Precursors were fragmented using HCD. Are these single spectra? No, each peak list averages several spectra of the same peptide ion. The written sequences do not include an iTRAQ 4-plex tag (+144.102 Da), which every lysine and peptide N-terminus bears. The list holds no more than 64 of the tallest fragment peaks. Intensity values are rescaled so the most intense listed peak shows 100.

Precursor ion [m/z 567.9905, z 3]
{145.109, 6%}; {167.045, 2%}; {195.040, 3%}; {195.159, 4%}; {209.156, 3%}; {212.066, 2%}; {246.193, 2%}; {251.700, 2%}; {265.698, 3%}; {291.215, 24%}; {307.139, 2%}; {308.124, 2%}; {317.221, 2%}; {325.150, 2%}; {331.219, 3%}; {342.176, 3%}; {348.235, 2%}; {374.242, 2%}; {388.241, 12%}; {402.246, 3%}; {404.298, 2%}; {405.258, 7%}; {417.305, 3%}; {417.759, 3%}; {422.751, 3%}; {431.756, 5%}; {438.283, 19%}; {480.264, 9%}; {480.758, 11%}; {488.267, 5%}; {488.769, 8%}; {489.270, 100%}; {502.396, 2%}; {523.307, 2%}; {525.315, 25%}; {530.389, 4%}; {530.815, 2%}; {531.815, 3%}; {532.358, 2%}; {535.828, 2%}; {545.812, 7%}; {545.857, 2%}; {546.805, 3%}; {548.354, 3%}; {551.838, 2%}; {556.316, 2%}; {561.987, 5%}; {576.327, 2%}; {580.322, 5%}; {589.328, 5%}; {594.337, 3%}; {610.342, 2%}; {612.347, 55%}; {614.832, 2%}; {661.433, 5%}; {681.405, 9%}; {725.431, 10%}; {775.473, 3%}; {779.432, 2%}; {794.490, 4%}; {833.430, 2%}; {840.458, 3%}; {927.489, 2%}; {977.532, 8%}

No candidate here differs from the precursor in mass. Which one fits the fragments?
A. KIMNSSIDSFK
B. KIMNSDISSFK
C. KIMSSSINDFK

B fits best. The b and y ion matches total 16 for A, 20 for B and 8 for C.

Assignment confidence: very strong
Annotated peaks: 145.11 = tag ion, 209.16 = b1++, 265.70 = b2++, 291.22 = y1, 331.22 = b3++, 388.24 = b4++, 417.31 = b1, 422.75 = b5-H2O++, 431.76 = b5++, 438.28 = y2, 480.26 = b6-H2O++, 480.76 = b6-NH3++, 489.27 = b6++, 502.40 = a2, 525.32 = y3, 530.39 = b2, 545.81 = b7++, 561.99 = prec-H2O+++, 580.32 = b8-H2O++, 589.33 = b8++, 594.34 = y4-H2O, 612.35 = y4, 661.43 = b3, 725.43 = y5, 775.47 = b4, 840.46 = y6, 927.49 = y7, 977.53 = b6